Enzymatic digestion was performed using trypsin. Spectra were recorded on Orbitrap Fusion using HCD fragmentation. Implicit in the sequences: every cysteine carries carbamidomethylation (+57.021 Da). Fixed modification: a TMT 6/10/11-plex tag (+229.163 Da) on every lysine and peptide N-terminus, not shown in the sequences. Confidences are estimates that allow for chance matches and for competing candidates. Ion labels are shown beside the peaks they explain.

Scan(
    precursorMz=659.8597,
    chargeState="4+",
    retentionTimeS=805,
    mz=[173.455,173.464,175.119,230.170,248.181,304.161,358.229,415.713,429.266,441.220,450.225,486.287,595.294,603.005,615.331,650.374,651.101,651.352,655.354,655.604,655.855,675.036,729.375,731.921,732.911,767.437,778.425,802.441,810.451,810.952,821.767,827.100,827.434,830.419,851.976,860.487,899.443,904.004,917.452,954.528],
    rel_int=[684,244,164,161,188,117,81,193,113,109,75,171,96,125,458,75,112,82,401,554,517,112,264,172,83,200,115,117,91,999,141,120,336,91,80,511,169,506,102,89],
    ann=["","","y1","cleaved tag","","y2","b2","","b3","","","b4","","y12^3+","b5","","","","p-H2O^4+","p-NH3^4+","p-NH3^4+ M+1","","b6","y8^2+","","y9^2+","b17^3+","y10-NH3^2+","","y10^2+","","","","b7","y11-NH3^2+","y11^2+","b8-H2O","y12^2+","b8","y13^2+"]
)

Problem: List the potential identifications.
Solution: GAAGENTSVSAGEEKKEER, 0.99

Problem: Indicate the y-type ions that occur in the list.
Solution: y1, y2, y8, y9, y10, y11, y12 and y13.

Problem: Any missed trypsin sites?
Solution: After K15 and K16; 2 in total.

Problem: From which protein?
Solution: Testis-specific Y-encoded-like protein 5 (TSPYL5, Q86VY4), residues 171 to 189.